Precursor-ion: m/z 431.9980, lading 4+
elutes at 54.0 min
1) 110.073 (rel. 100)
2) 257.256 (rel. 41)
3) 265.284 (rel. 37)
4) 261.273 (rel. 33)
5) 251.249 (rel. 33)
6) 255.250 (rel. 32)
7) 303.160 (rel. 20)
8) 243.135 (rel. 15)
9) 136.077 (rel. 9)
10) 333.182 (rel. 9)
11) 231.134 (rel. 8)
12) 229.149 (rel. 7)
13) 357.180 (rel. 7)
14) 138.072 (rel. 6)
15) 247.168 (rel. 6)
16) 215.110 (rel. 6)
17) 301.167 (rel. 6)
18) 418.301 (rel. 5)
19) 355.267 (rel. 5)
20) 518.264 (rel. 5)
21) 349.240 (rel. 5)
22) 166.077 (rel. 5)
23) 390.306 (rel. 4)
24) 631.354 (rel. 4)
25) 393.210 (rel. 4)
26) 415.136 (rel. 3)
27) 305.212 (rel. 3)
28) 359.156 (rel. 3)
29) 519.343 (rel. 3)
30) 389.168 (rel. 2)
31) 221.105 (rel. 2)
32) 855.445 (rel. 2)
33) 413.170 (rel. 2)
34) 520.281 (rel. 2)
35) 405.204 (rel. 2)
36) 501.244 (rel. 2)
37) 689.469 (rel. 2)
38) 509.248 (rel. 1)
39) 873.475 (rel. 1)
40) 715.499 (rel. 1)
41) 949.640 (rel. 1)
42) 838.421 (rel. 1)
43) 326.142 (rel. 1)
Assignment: (+304.21)-LTLTHSHINGATR
Confidence: fairly confident, 90%
PTMs: a TMTpro tag on the N-terminus; Formula: C68[13C]7H126N22[15N]2O22; Bonds covered: 5 of 12; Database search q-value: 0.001
Fragment assignments: 110.073: immonium H | 390.306: a1 | 418.301: b1 | 501.244: y5-NH3 | 518.264: y5 | 519.343: b2 | 631.354: y6 | 838.421: y8-NH3 | 855.445: y8

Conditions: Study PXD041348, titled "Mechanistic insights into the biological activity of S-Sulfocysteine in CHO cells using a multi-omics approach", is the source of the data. This sample is of Cricetulus griseus origin. Conditions of this sample: run type: fraction series; strain: CHO-K1 GS; material: cells; extract: tryptic peptides, high pH reversed-phase fraction; fraction: fraction 4. Proteins were subjected to digestion with trypsin. Instrument = timsTOF Pro.